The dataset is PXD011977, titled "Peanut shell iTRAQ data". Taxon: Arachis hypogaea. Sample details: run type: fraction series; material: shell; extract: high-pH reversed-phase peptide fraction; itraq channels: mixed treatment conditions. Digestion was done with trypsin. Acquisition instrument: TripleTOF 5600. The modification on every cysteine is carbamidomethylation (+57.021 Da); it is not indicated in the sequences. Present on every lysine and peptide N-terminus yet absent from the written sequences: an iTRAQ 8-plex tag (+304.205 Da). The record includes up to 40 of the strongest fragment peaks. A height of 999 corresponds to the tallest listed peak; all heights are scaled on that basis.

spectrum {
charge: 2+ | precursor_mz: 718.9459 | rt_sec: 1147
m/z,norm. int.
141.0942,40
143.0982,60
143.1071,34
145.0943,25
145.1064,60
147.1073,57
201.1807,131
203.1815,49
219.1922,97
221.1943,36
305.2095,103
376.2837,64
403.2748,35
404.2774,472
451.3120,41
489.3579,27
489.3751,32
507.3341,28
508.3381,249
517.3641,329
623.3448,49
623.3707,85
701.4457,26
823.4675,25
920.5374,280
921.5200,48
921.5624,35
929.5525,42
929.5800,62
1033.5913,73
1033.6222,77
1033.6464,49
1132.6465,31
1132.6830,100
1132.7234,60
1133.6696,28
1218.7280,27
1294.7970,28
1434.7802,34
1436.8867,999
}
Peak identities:
451.3120,y1
508.3381,y2
623.3707,y3
823.4675,y5
920.5374,y6
1033.6222,y7
404.2774,b1
517.3641,b2
701.4457,b4
929.5525,b6
376.2837,a1
489.3751,a2
1436.8867,prec
305.2095,tag ion
Interpretation: VLPSLN[Deamidated]GK
Confidence: almost certain
Other candidates: none
Mods: deamidation on N6; Formula: C51[13C]14H113N15[15N]2O18; Calculated monoisotopic mass: 1435.8860 Da; Precursor mass error: -6.1 ppm; Explained intensity: 68%; Bonds covered: 7 of 7; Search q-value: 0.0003; Observed mass: 1435.877 Da; Residues whose order the peaks leave open: none